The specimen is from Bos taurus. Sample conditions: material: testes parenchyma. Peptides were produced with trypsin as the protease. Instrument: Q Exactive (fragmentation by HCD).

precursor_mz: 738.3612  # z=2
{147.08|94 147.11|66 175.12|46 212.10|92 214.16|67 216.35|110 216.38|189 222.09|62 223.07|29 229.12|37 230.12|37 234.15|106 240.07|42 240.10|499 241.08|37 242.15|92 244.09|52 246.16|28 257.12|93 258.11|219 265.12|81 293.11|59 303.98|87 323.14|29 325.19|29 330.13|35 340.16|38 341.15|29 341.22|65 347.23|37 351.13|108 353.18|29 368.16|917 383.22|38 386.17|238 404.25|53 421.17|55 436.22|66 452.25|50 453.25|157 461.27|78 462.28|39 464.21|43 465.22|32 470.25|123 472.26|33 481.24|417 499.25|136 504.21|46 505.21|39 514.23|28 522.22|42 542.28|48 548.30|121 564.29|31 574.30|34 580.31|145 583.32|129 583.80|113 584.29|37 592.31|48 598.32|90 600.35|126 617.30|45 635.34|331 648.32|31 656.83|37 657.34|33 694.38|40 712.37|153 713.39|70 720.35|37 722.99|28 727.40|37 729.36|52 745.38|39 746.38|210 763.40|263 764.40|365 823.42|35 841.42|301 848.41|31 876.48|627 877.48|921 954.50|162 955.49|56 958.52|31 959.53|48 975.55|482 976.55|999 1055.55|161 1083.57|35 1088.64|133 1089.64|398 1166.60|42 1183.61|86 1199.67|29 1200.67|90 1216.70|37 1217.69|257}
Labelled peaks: 841.42 -> y7, 954.50 -> y8, 1055.55 -> y9, 712.37 -> y6, 470.25 -> y4, 583.80 -> y10-NH3^2, 1183.61 -> y10, 265.12 -> a2, 293.11 -> b2, 421.17 -> b3, 729.36 -> parent-H2O^2, 592.31 -> y10^2, 504.21 -> b4-H2O, 175.12 -> y1, 522.22 -> b4, 383.22 -> y3, 656.83 -> y11^2, 648.32 -> y11-NH3^2, 246.16 -> y2
Sequence: YEQTIEELSHAR (99%)
Formula: C63H98N18O23
Share of listed intensity explained: 13%
Cleavages seen: 10 of 11
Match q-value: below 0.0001
Protein: Thyroid hormone receptor interactor 11 (TRIP11, A0A3Q1MQ84)
Precursor neutral mass: 1474.708 Da
Order not fixed by the main ion series: E7-L8
Probable co-eluting peptide: EQQIVIQSSGGLSK, charge 2, m/z 737.40; its peaks: 147.11 -> y1, 234.15 -> y2, 258.11 -> b2, 347.23 -> y3, 386.17 -> b3, 404.25 -> y4, 461.27 -> y5, 499.25 -> b4, 548.30 -> y6, 598.32 -> b5, 635.34 -> y7, 763.40 -> y8, 876.48 -> y9, 975.55 -> y10, 1088.64 -> y11